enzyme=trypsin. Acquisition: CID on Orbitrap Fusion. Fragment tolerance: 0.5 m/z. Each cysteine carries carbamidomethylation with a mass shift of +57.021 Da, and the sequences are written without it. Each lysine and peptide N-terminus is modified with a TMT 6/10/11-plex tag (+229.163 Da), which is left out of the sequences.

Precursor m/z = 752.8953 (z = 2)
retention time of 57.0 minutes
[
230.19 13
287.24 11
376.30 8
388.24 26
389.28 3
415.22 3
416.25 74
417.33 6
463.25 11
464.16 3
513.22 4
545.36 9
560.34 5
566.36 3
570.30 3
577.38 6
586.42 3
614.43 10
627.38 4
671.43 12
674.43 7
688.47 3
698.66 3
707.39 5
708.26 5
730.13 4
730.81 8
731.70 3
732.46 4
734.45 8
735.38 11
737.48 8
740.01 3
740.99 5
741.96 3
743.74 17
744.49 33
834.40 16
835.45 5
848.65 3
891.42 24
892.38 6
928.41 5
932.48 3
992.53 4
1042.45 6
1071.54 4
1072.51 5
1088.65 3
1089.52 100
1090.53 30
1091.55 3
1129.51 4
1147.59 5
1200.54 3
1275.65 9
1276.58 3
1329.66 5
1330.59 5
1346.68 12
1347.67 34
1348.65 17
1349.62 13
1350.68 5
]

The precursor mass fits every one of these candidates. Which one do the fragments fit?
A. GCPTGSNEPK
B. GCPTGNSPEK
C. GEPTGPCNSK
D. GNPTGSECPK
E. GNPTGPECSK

Option: C; peptide: GEPTGPCNSK. Compare the matched b and y ions: 3 for A, 3 for B, 17 for C, 4 for D and 5 for E.

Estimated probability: 0.99
Explained peaks: 287.24: b1; 376.30: y1; 388.24: a2; 416.25: b2; 417.33: b2 isotope; 463.25: y2; 464.16: y2 isotope; 513.22: b3; 545.36: y8++; 560.34: y3-NH3; 577.38: y3; 586.42: a4; 614.43: b4; 671.43: b5; 737.48: y4; 743.74: prec-H2O++; 834.40: y5; 835.45: y5 isotope; 891.42: y6; 892.38: y6 isotope; 928.41: b7; 992.53: y7; 1042.45: b8; 1071.54: y8-H2O; 1072.51: y8-NH3; 1089.52: y8; 1090.53: y8 isotope; 1129.51: b9; 1200.54: y9-H2O